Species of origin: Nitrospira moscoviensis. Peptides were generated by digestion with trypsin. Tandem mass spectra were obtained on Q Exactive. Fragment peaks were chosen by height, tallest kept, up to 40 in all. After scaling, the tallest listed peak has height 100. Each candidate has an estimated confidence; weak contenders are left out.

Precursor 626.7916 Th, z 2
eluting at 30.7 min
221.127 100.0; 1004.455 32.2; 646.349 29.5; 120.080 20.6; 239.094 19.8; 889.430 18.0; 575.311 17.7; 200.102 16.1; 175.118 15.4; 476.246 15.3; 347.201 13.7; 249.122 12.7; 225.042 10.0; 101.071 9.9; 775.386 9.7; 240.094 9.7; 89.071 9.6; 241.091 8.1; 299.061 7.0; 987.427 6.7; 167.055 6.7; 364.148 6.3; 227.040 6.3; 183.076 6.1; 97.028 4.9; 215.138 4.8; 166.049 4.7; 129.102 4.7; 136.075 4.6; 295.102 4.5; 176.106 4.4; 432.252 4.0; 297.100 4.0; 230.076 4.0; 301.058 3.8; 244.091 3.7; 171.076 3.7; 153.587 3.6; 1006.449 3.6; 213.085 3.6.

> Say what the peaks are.
175.118: y1 | 347.201: y3 | 476.246: y4 | 575.311: y5 | 646.349: y6 | 775.386: y7 | 889.430: y8 | 1004.455: y9 | 249.122: b2 | 364.148: b3 | 987.427: y9-NH3 | 221.127: a2 | 230.076: DN internal | 244.091: NE internal | 120.080: immonium F

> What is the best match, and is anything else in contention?
TFDNEAVETAR
Probability: 0.99